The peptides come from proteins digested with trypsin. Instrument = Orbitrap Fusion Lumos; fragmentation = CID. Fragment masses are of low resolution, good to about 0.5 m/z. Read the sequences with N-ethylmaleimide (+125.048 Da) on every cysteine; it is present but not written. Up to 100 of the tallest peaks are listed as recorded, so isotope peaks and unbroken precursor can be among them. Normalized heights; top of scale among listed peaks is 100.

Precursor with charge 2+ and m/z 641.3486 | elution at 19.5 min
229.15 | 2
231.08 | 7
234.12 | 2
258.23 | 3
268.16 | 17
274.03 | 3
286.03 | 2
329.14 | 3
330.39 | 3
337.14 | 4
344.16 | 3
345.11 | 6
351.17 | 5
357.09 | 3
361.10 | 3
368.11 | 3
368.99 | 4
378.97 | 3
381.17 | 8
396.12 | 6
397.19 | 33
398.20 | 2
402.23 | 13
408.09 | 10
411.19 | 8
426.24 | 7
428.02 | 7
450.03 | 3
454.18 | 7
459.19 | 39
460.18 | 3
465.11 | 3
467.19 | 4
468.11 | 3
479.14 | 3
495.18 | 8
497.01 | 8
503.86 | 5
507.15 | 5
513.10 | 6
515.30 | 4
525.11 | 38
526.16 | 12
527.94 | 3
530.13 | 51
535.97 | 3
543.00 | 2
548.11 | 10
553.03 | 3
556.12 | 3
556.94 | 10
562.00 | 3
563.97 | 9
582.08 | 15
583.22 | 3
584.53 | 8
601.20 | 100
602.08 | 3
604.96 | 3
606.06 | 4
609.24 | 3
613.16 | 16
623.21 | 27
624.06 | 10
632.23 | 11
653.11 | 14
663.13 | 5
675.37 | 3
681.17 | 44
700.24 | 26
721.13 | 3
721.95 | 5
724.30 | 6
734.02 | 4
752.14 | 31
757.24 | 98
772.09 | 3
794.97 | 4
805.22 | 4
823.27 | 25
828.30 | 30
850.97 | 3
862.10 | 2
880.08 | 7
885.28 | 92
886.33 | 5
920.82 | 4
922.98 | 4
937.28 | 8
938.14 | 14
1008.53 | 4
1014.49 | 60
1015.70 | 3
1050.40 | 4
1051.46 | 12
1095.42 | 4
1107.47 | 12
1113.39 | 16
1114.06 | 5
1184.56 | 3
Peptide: PAVEGAGVAAGGAVR 99%
Modified residues: none
Elemental formula: C54H92N18O18
Precursor mass error: -0.8 ppm
Matched intensity: 71%
Precursor neutral mass: 1280.683 Da
Order not fixed by the main ion series: none
Labelled peaks:
mz,ion
268.16,b3
274.03,y2
345.11,y3
368.99,a4
397.19,b4
398.20,b4 isotope
402.23,y4
454.18,b5
459.19,y5
460.18,y5 isotope
507.15,b6-H2O
513.10,y6-NH3
525.11,b6
526.16,b6 isotope
530.13,y6
548.11,y13-H2O++
582.08,b7
601.20,y7
602.08,y7 isotope
632.23,precursor-H2O++
663.13,b8-H2O
681.17,b8
700.24,y8
752.14,b9
757.24,y9
805.22,b10-H2O
823.27,b10
828.30,y10
885.28,y11
886.33,y11 isotope
937.28,b12
1014.49,y12
1095.42,y13-H2O
1107.47,b14
1113.39,y13
1184.56,y14